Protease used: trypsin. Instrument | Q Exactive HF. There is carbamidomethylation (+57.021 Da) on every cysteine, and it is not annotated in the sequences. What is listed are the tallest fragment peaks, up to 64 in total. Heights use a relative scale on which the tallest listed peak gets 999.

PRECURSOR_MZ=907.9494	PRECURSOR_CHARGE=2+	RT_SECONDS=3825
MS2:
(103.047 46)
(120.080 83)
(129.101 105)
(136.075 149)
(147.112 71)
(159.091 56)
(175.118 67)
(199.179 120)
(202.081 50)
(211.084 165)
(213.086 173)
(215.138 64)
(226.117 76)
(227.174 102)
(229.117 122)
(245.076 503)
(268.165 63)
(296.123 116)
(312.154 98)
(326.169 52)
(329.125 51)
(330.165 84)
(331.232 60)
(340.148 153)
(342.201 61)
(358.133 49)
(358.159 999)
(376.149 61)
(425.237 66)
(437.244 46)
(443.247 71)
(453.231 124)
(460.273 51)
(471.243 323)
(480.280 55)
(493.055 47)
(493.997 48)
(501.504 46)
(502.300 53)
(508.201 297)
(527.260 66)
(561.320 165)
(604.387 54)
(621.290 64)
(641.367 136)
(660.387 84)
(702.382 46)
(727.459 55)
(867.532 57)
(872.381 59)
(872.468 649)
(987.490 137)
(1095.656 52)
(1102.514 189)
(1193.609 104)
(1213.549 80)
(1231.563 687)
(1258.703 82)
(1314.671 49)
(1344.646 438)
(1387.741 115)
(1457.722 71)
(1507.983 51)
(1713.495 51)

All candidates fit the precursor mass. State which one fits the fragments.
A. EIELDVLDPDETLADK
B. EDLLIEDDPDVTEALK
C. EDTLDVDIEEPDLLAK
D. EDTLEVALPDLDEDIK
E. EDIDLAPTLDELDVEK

EDLLIEDDPDVTEALK, labeled B. Match counts for b and y ions: 1 for A, 14 for B, 3 for C, 2 for D and 4 for E.

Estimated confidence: 99%
Peak annotations: y(1)-H2O 129.101, y(1) 147.112, int. LL-CO 199.179, int. DP 213.086, int. LL 227.174, int. DL 229.117, b(2) 245.076, int. PDV 312.154, a(3) 330.165, y(3) 331.232, b(3)-H2O 340.148, int. DLL 342.201, b(3) 358.159, y(4)-NH3 443.247, b(4)-H2O 453.231, y(4) 460.273, b(4) 471.243, y(5) 561.320, y(6) 660.387, y(8) 872.468, y(9) 987.490, y(10) 1102.514, y(11)-H2O 1213.549, y(11) 1231.563, y(12) 1344.646, y(13) 1457.722